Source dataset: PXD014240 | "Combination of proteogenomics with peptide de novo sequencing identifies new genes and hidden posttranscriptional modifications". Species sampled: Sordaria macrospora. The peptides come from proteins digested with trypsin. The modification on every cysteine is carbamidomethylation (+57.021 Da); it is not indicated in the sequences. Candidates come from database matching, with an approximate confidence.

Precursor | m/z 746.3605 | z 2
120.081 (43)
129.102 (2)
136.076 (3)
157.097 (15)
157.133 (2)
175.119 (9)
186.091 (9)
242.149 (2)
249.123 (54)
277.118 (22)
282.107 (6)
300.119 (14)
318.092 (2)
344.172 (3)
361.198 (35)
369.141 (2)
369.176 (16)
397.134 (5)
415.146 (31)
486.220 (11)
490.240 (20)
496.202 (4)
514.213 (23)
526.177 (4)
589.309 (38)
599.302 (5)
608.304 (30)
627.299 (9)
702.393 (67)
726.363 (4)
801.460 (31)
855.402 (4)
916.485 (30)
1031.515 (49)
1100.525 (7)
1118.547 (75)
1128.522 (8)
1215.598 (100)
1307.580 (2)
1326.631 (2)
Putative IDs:
1. FEPSDDVIVEWR, probability 99%
Modifications: none; Formula: C68H98N16O22; Protein match: Uncharacterized protein (SMACR_03939, A0A8S9A350); Location: 465-476
Peaks accounted for: 120.081 is imm. F, 175.119 is y1, 249.123 is a2, 277.118 is b2, 282.107 is int. PSD-H2O, 300.119 is int. PSD, 318.092 is int. SDD, 344.172 is y2-NH3, 361.198 is y2, 415.146 is int. PSDD, 490.240 is y3, 514.213 is int. PSDDV, 589.309 is y4, 599.302 is y10-H2O^2+, 608.304 is y10^2+, 627.299 is int. PSDDVI, 702.393 is y5, 801.460 is y6, 916.485 is y7, 1031.515 is y8, 1118.547 is y9, 1215.598 is y10, 1326.631 is y11-H2O